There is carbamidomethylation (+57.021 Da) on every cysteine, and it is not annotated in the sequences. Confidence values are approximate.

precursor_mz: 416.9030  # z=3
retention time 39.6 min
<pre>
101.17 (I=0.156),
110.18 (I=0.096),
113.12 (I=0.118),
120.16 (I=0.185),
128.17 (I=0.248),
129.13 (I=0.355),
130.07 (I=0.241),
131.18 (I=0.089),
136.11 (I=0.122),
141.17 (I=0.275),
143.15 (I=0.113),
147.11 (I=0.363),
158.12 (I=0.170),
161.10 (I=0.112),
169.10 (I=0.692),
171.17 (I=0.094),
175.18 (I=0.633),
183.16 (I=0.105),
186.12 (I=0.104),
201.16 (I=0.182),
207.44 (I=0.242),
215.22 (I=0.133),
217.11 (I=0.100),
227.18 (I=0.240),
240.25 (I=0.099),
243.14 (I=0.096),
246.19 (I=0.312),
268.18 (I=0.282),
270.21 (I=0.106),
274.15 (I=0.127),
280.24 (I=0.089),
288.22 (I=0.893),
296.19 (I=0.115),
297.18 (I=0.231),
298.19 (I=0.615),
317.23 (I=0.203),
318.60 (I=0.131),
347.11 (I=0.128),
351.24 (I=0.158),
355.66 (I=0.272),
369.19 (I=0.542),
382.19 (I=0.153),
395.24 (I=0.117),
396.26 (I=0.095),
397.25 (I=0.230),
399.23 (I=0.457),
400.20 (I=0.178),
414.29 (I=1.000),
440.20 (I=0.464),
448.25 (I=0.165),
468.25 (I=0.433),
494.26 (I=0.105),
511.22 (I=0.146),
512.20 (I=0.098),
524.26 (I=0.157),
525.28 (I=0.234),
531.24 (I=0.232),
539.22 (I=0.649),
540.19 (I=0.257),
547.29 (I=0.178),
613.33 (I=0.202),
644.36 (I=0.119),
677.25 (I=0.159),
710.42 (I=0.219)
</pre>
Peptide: APEAVAPAQPAVK
Certainty: secure, 99%
Monoisotopic mass: 1247.6874 Da | Error: -0.2 ppm | Matched intensity: 43% | Bond coverage: 10 of 12 | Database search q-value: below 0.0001 | Protein: Uncharacterized protein (SPN3US_0039, G5DED2) | Residues: 130-142 | Observed mass: 1247.687 Da | Residues the ladder does not order: A1-P2, A8-Q9
Marked peaks:
* 129.13 = y1-H2O
* 147.11 = y1
* 169.10 = b2
* 246.19 = y2
* 270.21 = b6²⁺ or a3
* 298.19 = b3
* 317.23 = y3
* 355.66 = y7²⁺
* 369.19 = b4
* 397.25 = y4-NH3
* 414.29 = y4
* 468.25 = b5
* 525.28 = y5-NH3
* 539.22 = b6
* 540.19 = b6 iso1
* 613.33 = y6
* 710.42 = y7

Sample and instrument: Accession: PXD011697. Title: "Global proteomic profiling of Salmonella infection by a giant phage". organism=Salmonella phage SPN3US. Cells pelleted, boiled in SDS buffer, separated on 12% SDS-PAGE, each lane cut into six slices, reduced (TCEP), alkylated (iodoacetamide), trypsin digested in gel; HPLC-ESI-MS/MS on Orbitrap Fusion Lumos. Sample conditions: material: cells; medium: M9CA medium with glucose. The peptides result from digestion with trypsin. Note that the instrument was Orbitrap Fusion Lumos. Expect fragment mass errors of up to 0.5 m/z.